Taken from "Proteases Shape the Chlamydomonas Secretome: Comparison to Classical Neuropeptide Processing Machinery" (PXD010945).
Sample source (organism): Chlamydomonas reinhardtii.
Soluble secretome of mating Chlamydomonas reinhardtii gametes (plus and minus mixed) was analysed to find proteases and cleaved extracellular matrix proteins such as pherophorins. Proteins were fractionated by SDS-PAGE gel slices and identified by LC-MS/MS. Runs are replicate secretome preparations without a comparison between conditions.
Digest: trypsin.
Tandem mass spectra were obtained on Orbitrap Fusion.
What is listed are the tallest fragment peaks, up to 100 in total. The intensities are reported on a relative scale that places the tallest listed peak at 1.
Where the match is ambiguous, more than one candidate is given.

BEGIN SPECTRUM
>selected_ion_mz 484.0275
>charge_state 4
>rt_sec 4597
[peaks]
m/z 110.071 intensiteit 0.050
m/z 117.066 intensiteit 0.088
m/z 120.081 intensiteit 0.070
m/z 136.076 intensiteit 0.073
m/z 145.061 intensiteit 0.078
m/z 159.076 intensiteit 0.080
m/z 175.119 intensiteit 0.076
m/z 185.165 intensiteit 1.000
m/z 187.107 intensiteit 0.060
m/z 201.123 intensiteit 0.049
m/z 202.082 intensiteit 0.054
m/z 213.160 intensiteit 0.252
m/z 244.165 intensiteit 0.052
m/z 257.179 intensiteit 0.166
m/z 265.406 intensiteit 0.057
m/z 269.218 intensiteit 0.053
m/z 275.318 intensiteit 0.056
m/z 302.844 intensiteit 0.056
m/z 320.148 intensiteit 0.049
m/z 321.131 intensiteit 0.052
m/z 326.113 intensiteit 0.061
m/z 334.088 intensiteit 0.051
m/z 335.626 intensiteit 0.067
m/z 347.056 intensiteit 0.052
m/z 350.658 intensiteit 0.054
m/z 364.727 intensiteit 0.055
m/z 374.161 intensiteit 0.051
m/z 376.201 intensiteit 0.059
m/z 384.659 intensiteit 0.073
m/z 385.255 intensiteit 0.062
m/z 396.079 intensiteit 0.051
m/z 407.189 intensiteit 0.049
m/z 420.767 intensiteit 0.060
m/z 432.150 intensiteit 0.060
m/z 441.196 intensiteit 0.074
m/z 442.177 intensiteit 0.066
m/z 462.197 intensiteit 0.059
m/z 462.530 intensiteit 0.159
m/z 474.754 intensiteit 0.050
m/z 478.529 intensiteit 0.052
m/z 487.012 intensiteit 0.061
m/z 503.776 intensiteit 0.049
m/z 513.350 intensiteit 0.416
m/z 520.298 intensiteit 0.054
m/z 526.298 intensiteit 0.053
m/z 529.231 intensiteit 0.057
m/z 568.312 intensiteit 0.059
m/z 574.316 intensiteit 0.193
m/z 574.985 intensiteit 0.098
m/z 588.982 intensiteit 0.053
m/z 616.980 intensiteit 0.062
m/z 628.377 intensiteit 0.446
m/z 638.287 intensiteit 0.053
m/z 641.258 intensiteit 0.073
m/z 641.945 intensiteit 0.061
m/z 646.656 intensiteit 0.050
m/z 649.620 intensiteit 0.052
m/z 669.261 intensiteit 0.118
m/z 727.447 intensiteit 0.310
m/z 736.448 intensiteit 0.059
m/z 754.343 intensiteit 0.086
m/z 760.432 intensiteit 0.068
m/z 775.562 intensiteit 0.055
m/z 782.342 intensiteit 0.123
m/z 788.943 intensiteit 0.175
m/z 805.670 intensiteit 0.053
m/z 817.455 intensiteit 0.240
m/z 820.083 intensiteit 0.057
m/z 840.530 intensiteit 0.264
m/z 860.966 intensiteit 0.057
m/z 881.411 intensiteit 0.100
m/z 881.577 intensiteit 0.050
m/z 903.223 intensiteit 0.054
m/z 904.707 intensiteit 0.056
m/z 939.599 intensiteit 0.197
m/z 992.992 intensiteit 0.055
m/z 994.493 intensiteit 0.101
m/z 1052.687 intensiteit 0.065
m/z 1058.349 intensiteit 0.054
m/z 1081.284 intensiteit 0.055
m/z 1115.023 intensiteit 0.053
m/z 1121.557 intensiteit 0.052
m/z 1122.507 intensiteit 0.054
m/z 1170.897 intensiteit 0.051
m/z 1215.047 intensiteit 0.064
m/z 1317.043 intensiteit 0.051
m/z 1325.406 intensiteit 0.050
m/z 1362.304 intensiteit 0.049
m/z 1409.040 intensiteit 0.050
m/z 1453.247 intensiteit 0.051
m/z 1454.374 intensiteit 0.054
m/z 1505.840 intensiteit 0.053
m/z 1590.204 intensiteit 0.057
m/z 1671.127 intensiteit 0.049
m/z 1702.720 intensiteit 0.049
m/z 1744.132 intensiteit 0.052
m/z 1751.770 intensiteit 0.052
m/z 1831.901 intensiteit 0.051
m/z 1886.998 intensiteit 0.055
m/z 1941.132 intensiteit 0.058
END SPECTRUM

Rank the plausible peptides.
1) LVSGGTDNHIVLVDLRPK (prob. 0.99)

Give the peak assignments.
| m/z | ion |
|---|---|
| 244.165 | y2+ |
| 513.350 | y4+ |
| 257.179 | y4++ |
| 628.377 | y5+ |
| 727.447 | y6+ |
| 840.530 | y7+ |
| 420.767 | y7++ |
| 939.599 | y8+ |
| 1052.687 | y9+ |
| 760.432 | y13++ |
| 788.943 | y14++ |
| 526.298 | y14+++ |
| 817.455 | y15++ |
| 860.966 | y16++ |
| 574.316 | y16+++ |
| 213.160 | b2+ |
| 881.411 | b9+ |
| 994.493 | b10+ |
| 185.165 | a2+ |
| 117.066 | int. SG-CO |
| 145.061 | int. SG |
| 159.076 | int. GT |
| 187.107 | int. VS |
| 202.082 | int. SGG |
| 110.071 | imm H |

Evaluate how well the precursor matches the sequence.
Theoretical m/z = 484.0271, thus error = +0.8 ppm.

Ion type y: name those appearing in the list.
y2, y4, y5, y6, y7, y8, y9, y13, y14, y15 and y16.

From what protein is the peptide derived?
Serine hydroxymethyltransferase (shmt, Q8W4V3), residues 384 to 401.

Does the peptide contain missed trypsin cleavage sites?
No, none.